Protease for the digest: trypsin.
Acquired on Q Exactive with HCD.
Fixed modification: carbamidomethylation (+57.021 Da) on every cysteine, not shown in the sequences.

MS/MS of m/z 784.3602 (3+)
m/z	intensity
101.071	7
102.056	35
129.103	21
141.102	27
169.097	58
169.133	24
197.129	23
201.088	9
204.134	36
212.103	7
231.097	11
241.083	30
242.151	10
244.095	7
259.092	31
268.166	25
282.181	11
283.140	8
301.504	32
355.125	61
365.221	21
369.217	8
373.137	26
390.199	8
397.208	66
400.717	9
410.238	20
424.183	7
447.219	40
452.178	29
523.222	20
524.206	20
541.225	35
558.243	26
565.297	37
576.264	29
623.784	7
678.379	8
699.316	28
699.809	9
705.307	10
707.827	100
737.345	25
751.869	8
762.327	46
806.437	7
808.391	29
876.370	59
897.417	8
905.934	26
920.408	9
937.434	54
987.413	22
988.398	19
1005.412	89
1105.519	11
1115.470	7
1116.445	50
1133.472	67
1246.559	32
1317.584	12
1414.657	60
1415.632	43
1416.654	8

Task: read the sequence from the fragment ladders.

Precursor m/z 784.3602 at 3+ works out to 2350.059 Da neutral mass.

With water plus a proton (19.018) as the starting point, the y ladder from the C-terminus reads:
y2 204.134: +185.116 = a gap that fits G + K (order open)
y 390.199: +186.065 = a gap that fits W, or A + D, or E + G (order open)
y 447.219: +57.020 = G
y 576.264: +129.045 = E
y 705.307: +129.043 = E
y 762.327: +57.020 = G
y 876.370: +114.043 = N
y 1005.412: +129.042 = E
y 1133.472: +128.060 = Q
y 1246.559: +113.087 = L/I
y 1317.584: +71.025 = A
Last y -> MH+ (whole peptide): 1033.48 = a stretch of undetermined residues

b ladder (N-terminus first), start = proton (1.007):
b2 259.092: +258.085 = maybe E + E
b3 373.137: +114.045 = N
b5 541.225: +168.088 = a gap that fits A + P (order open)
b7 737.345: +196.120 = a gap that fits P + V (order open)
b8 808.391: +71.046 = A
b9 937.434: +129.043 = E
b11 1105.519: +168.085 = a gap that fits A + P (order open)

From b 937.434, y 1317.584 and the neutral mass: 97.06 = P

Result: [258.085 Da]N[168.088 Da][196.120 Da]AEPALQENGEEG[186.065 Da][185.116 Da], incomplete where a mass is shown. Leu and Ile weigh the same, so both are written L.

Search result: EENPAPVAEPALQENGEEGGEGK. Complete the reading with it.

EE accounts for the 258.085 gap (calc. 258.085).
PA accounts for the 168.088 gap (calc. 168.090).
PV accounts for the 196.120 gap (calc. 196.121).
GE accounts for the 186.065 gap (calc. 186.064).
GK accounts for the 185.116 gap (calc. 185.116).
The peptide's calculated mass is 2350.056 Da.

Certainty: 99%
Ion assignments: 101.071 [Imm-Q]; 102.056 [a(1)]; 129.103 [y(1)-H2O]; 141.102 [int. PA-CO]; 169.097 [int. PA]; 169.133 [int. PV-CO]; 197.129 [int. PV]; 201.088 [int. AE]; 204.134 [y(2)]; 212.103 [int. NP]; 231.097 [a(2)]; 241.083 [b(2)-H2O]; 242.151 [int. LQ]; 244.095 [int. EN]; 259.092 [b(2)]; 268.166 [int. APV]; 282.181 [int. PAL]; 283.140 [int. NPA]; 355.125 [b(3)-H2O]; 365.221 [int. PAPV]; 373.137 [b(3)]; 390.199 [y(4)]; 397.208 [int. PVAE]; 410.238 [int. PALQ]; 447.219 [y(5)]; 452.178 [b(4)-H2O]; 523.222 [b(5)-H2O]; 524.206 [b(5)-NH3]; 541.225 [b(5)]; 565.297 [int. PAPVAE]; 576.264 [y(6)]; 623.784 [y(12)²⁺]; 699.316 [y(14)-NH3²⁺]; 705.307 [y(7)]; 707.827 [y(14)²⁺]; 737.345 [b(7)]; 762.327 [y(8)]; 808.391 [b(8)]; 876.370 [y(9)]; 897.417 [y(18)-NH3²⁺]; 905.934 [y(18)²⁺]; 920.408 [b(9)-NH3]; 937.434 [b(9)]; 987.413 [y(10)-H2O]; 988.398 [y(10)-NH3]; 1005.412 [y(10)]; 1105.519 [b(11)]; 1115.470 [y(11)-H2O]; 1116.445 [y(11)-NH3]; 1133.472 [y(11)]; 1246.559 [y(12)]; 1317.584 [y(13)]; 1414.657 [y(14)]